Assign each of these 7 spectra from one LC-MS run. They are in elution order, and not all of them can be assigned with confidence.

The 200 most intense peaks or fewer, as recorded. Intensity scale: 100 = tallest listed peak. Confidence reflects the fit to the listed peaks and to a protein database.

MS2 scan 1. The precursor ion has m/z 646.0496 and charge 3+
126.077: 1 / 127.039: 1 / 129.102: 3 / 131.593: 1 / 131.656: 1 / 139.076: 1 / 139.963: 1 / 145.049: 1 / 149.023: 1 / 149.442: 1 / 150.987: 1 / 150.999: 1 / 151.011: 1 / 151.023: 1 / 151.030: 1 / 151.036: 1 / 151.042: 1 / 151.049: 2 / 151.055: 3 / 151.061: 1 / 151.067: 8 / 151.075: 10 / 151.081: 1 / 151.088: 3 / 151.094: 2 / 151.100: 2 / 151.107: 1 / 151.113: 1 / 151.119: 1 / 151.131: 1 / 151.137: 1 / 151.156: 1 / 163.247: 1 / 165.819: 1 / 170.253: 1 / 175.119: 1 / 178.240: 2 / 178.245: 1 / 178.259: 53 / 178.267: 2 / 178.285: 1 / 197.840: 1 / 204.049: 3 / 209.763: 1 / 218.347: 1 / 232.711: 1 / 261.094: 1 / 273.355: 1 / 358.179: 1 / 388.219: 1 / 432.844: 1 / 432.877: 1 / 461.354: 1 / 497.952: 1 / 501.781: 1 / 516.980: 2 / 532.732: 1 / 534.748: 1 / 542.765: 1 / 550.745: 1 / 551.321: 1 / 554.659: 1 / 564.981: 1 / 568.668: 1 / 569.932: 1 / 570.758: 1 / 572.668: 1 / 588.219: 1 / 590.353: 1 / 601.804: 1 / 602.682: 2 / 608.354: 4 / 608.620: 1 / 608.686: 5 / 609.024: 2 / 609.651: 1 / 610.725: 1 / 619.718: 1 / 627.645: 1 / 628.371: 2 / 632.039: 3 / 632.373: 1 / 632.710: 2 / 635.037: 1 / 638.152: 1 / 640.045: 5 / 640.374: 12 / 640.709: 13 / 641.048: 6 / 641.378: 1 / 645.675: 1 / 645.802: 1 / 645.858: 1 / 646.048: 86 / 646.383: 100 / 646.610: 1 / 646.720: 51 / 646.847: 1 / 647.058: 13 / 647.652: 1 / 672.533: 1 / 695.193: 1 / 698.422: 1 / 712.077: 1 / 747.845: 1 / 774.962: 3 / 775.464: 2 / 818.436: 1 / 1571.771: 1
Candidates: no peptide assigned

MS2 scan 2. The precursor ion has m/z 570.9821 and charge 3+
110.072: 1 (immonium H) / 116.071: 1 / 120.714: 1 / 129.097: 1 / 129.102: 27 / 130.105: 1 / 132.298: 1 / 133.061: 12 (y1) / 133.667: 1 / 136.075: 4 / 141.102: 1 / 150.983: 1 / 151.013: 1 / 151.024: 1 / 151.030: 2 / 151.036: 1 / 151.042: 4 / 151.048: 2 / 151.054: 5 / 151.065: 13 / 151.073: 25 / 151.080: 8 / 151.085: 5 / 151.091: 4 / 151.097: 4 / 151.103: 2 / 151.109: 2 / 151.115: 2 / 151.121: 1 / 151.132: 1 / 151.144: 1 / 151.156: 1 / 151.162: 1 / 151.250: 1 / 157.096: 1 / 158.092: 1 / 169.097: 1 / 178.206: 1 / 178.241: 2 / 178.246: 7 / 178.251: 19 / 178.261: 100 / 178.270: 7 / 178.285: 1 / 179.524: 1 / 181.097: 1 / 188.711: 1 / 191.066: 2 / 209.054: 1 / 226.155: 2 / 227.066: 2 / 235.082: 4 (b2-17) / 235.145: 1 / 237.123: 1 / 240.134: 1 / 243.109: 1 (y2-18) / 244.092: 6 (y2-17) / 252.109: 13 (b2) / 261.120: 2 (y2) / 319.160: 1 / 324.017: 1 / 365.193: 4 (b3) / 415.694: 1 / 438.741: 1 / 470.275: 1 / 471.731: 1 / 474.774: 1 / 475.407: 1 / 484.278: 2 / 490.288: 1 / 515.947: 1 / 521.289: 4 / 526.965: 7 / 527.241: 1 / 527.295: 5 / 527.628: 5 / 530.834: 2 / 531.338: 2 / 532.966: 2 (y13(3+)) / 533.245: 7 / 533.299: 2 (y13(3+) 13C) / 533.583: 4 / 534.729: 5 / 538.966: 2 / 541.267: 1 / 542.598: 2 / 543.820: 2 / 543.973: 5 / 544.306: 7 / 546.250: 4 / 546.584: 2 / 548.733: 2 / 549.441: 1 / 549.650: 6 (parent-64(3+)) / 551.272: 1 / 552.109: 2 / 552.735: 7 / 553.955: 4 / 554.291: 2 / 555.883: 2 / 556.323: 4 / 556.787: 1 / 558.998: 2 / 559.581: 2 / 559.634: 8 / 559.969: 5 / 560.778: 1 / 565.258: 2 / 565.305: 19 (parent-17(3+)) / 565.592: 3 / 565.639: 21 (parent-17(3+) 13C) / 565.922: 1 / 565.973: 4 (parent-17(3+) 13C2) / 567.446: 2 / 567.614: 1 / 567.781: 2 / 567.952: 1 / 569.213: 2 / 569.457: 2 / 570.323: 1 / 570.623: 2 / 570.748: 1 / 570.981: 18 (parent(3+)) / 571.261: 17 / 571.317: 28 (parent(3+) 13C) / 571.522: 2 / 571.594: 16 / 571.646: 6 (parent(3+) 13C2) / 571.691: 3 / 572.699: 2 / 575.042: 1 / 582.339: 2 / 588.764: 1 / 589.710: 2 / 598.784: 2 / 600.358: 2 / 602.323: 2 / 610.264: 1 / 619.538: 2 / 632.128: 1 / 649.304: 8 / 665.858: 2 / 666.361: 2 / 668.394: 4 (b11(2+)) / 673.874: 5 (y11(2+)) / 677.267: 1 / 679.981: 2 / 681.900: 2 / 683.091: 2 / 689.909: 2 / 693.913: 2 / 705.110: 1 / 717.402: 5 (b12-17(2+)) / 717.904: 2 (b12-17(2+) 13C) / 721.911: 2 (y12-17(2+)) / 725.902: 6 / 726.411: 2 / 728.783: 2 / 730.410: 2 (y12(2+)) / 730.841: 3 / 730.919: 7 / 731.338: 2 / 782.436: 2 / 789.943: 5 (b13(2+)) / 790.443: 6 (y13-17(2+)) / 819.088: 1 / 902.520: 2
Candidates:
* NHLLKNM(+15.99)KKIVDQN (likely, 80%)

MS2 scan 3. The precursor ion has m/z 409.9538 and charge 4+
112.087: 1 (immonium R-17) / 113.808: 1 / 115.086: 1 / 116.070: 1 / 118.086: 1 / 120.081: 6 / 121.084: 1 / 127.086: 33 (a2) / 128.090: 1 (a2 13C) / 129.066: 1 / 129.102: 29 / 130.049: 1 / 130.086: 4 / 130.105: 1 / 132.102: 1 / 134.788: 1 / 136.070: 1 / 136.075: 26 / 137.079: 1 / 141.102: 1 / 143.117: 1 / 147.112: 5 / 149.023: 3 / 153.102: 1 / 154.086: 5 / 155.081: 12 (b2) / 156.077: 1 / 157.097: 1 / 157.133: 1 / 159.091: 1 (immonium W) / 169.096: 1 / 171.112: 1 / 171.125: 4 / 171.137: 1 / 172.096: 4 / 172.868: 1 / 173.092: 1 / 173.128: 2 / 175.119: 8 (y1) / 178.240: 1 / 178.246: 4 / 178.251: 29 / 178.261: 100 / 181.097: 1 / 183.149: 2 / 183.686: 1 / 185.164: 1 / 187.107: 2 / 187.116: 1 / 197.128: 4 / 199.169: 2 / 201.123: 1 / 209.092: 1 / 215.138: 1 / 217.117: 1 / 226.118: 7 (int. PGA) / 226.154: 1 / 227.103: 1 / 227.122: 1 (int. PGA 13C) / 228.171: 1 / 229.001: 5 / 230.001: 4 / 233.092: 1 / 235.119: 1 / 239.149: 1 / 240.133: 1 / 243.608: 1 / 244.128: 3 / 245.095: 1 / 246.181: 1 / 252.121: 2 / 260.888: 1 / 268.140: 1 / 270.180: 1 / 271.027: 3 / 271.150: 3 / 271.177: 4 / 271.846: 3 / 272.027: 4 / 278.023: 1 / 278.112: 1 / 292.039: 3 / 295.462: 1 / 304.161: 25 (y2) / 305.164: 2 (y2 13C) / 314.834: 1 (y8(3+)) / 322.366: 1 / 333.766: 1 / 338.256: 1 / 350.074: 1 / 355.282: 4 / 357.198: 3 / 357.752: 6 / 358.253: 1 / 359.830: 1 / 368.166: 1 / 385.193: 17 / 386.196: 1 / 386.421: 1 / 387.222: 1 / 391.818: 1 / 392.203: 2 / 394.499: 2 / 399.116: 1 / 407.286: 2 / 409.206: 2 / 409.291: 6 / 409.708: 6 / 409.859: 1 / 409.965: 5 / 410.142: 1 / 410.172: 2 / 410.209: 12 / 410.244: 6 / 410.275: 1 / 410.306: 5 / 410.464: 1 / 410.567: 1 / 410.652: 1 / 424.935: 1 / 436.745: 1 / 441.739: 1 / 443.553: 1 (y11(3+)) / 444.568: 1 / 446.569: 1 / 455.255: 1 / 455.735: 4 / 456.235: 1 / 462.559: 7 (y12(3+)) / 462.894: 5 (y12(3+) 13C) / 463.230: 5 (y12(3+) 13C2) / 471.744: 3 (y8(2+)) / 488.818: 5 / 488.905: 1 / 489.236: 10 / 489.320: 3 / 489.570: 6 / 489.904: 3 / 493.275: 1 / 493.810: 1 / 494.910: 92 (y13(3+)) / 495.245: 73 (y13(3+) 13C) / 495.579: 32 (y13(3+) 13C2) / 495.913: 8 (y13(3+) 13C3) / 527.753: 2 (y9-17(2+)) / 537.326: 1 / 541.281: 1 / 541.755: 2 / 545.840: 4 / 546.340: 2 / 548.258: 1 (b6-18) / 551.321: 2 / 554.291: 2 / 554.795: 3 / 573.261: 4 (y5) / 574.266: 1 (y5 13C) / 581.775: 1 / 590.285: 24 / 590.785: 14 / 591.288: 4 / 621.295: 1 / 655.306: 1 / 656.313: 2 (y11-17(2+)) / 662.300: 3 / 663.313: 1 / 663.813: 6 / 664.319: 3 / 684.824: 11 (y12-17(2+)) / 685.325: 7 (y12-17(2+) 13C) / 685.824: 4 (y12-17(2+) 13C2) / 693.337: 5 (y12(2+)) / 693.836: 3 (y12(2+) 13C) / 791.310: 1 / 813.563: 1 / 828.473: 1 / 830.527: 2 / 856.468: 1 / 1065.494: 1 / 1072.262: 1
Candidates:
* GPPGAWEGRRPGDER (very likely, 90%)
Elemental formula: C69H105N25O22; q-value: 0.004; Protein: pre-mRNA 3' end processing protein WDR33 (WDR33, Q9C0J8); Residues whose order the peaks leave open: G1-P2, A5-E7, G8-R10, P11-D13

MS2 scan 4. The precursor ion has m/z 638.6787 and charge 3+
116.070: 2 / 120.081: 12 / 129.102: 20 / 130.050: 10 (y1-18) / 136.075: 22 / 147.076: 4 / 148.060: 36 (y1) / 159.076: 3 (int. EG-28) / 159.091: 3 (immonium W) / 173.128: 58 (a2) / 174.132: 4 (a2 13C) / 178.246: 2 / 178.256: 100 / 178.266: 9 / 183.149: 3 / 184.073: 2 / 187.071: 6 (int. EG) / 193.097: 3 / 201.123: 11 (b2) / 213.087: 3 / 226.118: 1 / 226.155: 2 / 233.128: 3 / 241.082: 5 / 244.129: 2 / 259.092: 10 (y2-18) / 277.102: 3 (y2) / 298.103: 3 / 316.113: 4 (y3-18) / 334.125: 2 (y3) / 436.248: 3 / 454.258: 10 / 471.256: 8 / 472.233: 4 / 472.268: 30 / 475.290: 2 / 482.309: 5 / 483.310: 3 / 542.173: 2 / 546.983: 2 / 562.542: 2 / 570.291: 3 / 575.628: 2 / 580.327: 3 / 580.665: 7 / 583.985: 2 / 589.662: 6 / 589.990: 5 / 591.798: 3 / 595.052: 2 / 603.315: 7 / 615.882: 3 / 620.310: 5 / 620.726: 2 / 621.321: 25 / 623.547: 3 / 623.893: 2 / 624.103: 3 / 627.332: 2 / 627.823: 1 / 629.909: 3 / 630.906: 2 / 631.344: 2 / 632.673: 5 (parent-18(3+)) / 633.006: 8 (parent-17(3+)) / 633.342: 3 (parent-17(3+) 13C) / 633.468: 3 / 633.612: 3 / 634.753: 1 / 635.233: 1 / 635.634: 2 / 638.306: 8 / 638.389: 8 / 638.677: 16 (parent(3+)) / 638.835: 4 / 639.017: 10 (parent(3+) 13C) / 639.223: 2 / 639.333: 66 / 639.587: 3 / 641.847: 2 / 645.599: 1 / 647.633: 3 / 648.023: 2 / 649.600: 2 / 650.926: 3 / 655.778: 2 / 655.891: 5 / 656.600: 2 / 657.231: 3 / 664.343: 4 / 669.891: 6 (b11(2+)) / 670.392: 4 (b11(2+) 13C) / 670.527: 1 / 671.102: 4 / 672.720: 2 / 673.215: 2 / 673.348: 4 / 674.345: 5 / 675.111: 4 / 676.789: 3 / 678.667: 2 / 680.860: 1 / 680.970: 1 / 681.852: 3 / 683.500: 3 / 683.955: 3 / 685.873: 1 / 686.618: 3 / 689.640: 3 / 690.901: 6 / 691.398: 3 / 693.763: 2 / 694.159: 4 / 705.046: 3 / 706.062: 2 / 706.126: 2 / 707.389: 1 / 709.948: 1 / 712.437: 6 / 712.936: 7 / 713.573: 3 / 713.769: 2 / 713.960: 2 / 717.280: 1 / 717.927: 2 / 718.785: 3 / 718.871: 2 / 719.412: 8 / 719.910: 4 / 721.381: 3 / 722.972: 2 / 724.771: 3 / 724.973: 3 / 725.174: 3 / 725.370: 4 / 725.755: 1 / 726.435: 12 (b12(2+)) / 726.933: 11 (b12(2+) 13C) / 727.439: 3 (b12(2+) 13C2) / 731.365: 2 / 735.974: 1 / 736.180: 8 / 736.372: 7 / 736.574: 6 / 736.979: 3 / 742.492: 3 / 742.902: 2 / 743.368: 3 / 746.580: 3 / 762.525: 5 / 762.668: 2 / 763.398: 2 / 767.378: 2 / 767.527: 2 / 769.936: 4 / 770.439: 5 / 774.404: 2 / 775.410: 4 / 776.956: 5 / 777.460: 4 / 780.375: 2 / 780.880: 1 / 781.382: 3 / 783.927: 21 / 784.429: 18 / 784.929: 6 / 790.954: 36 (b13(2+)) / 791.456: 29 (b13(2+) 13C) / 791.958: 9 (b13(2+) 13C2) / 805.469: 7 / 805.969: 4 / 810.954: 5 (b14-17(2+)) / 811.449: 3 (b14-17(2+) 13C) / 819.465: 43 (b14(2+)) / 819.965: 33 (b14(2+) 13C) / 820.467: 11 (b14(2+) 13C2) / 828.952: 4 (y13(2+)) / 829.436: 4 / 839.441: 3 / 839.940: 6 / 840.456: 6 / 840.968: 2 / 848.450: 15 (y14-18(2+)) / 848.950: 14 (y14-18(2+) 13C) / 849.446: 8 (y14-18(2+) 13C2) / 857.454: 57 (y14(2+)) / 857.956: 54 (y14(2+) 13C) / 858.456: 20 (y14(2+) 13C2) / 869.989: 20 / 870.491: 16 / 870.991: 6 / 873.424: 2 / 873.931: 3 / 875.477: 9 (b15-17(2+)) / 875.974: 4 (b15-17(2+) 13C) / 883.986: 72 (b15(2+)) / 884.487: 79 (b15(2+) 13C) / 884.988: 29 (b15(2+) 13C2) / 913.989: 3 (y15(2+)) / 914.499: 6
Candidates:
* SLGNWRIKRQVLEGEE (near certain, 98%)
Elemental formula: C83H136N26O26; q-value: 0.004; Protein: Lamin-B2 (LMNB2, Q03252); Residues whose order the peaks leave open: N4-V11

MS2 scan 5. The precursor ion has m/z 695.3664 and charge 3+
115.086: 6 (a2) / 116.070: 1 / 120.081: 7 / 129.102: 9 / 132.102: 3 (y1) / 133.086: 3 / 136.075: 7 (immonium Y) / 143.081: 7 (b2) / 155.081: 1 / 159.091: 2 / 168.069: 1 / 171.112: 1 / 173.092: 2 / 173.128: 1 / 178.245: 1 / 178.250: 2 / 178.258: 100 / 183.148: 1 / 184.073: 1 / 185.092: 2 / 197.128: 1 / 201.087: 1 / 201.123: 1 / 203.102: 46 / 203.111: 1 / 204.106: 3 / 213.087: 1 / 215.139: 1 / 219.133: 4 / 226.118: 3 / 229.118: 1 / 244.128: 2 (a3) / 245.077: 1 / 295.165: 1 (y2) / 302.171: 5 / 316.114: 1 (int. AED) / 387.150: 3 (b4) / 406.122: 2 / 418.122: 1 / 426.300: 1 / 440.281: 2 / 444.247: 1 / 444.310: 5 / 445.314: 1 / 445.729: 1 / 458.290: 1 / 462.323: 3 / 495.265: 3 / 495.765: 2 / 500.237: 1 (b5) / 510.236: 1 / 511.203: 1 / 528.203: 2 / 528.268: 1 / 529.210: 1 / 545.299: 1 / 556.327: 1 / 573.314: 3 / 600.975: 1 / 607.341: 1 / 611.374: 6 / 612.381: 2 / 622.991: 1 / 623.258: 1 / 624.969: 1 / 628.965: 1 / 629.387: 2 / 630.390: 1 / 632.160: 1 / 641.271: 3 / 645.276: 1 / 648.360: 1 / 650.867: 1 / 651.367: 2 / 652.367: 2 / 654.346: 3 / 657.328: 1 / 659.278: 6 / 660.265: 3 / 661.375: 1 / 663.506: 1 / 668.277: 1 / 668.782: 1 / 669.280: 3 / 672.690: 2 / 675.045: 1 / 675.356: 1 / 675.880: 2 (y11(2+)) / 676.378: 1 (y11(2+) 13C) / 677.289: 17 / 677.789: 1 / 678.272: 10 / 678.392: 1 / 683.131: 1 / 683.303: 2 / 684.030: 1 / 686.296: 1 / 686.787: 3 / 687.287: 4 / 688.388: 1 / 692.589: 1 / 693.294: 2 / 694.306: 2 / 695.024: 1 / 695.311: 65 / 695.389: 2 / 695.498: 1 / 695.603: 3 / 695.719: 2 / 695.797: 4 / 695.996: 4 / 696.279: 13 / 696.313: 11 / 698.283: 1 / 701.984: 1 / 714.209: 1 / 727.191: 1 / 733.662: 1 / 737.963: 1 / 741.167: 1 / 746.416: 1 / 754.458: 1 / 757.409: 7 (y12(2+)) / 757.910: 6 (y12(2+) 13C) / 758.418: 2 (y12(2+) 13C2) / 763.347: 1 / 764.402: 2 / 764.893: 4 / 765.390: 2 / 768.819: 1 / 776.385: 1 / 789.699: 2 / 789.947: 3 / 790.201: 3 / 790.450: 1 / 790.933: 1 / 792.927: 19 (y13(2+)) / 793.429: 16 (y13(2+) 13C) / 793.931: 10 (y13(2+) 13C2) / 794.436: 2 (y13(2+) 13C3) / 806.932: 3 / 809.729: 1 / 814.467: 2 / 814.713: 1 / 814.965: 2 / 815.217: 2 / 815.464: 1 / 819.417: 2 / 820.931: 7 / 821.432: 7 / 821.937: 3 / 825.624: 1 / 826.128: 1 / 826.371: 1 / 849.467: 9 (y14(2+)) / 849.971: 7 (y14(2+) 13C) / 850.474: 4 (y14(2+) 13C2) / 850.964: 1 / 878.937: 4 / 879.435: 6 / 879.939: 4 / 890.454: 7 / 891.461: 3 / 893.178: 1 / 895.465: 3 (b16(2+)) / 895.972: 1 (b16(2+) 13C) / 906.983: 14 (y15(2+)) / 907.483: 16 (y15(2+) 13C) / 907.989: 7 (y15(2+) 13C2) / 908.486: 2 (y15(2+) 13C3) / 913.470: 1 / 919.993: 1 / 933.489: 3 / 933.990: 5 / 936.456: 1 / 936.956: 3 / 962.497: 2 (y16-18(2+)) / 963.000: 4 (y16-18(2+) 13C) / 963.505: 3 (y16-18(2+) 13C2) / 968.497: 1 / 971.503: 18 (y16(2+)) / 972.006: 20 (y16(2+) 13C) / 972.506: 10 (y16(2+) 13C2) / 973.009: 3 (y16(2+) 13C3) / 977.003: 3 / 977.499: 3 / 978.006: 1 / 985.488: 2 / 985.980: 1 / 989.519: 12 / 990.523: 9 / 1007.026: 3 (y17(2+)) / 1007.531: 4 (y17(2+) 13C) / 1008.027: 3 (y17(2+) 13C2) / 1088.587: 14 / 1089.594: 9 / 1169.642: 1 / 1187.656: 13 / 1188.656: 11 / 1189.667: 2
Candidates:
* AAEDIAYQLSRSRNITYL (near certain, 99%)
Elemental formula: C91H146N26O30; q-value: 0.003; Protein: Prohibitin 1 (PHB1, P35232); Residues whose order the peaks leave open: Q8-T16

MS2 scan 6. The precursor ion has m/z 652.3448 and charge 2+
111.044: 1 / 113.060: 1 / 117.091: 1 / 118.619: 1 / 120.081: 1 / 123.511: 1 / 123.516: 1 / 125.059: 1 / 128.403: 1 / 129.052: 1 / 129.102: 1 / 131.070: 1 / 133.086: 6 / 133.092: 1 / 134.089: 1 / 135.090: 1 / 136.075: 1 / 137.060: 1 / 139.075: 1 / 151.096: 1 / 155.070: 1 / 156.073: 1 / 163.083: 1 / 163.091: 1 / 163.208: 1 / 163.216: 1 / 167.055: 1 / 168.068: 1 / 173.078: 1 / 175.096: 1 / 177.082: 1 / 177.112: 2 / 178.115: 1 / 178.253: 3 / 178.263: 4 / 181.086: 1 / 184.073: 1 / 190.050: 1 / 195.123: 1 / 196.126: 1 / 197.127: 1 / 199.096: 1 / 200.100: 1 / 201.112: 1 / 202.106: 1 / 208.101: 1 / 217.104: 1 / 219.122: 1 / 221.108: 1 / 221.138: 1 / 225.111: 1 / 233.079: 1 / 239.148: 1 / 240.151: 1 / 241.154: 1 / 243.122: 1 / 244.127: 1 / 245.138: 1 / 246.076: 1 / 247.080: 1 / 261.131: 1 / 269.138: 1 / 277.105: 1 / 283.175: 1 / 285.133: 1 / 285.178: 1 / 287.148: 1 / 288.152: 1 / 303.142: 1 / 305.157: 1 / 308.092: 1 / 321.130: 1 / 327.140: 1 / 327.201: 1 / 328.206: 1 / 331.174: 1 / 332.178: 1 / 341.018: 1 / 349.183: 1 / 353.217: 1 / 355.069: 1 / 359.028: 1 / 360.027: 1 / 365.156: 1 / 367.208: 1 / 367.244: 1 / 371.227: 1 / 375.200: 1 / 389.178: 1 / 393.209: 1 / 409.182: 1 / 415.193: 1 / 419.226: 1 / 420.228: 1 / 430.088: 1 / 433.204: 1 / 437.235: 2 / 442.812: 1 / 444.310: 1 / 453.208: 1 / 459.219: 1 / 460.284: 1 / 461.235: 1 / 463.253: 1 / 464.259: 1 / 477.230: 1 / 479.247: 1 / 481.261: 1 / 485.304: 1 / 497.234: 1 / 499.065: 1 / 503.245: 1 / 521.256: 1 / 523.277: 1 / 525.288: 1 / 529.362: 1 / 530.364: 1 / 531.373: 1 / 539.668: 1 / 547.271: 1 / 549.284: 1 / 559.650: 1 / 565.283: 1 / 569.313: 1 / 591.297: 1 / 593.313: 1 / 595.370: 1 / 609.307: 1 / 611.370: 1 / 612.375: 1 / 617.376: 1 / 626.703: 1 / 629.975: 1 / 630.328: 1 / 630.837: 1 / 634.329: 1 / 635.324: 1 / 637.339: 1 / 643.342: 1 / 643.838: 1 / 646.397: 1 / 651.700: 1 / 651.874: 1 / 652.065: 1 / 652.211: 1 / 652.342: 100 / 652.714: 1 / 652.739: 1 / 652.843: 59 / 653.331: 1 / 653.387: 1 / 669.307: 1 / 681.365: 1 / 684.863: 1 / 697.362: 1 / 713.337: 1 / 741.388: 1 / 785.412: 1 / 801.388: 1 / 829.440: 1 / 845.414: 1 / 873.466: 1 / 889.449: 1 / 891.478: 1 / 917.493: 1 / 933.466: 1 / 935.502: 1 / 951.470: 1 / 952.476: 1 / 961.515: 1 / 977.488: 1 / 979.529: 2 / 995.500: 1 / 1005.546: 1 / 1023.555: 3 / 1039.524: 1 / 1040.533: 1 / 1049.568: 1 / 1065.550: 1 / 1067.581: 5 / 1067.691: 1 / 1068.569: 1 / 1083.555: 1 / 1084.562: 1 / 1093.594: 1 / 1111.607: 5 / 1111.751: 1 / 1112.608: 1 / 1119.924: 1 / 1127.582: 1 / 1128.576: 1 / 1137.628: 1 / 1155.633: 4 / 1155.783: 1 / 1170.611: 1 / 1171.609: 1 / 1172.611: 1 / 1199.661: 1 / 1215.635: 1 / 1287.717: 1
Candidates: no confident match

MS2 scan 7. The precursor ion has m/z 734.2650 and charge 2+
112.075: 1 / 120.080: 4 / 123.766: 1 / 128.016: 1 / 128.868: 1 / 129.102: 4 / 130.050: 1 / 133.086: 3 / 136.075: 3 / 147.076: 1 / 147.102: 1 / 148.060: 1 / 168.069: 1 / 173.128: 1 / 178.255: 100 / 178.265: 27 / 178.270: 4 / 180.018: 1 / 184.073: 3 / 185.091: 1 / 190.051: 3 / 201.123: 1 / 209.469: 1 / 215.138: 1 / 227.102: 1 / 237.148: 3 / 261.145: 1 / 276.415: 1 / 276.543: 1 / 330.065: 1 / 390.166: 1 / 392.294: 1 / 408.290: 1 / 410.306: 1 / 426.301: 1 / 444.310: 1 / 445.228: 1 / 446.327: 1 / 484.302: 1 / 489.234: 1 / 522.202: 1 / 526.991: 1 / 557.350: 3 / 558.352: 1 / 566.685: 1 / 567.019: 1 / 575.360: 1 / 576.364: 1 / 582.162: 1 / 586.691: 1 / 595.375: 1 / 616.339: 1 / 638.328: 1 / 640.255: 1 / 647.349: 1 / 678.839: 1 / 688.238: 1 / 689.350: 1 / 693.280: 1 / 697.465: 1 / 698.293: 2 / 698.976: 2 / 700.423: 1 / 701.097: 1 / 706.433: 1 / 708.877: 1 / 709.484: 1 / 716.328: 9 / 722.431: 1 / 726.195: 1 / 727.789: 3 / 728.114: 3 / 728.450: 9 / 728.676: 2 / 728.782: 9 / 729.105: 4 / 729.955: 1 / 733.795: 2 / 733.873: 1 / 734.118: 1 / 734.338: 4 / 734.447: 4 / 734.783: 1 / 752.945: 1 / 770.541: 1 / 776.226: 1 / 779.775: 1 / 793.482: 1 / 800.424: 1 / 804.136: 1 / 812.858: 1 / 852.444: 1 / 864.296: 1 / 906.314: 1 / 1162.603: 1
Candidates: no confident match

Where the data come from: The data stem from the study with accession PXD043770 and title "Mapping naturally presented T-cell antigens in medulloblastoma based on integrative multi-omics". The sample originates from Homo sapiens. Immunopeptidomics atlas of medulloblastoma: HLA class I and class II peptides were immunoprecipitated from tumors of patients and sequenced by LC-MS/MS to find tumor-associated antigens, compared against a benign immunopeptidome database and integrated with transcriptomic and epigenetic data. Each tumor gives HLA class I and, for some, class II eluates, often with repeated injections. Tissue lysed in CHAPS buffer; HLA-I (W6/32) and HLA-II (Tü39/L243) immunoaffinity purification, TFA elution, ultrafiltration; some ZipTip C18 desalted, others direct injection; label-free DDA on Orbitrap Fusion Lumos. The sample: material: brain tumor tissue; clinical group: medulloblastoma; extract: HLA class II immunoprecipitation (Tü39 and L243). The peptides were not produced by a protease digestion step. The fragmentation method was HCD, and the measurements were made on Orbitrap Fusion Lumos.